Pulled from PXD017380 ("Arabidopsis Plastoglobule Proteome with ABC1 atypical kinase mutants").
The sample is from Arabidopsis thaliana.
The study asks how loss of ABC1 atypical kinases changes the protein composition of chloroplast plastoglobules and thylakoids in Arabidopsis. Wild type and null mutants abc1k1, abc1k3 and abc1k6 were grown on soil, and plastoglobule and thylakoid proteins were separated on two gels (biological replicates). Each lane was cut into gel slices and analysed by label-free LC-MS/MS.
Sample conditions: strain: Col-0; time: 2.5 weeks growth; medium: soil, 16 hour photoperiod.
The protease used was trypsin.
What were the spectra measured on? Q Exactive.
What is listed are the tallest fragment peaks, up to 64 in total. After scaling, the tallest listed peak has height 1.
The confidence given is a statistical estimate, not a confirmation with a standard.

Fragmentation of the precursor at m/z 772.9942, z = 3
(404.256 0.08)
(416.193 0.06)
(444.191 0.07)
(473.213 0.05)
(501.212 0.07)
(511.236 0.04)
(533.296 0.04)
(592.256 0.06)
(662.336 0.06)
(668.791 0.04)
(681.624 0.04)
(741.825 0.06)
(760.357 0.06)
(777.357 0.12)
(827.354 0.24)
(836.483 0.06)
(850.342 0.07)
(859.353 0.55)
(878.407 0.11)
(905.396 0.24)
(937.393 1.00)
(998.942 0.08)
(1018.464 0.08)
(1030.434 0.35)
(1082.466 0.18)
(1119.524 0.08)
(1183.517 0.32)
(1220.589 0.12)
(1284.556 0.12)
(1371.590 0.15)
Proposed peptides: not identified
Measured neutral mass: 2315.961 Da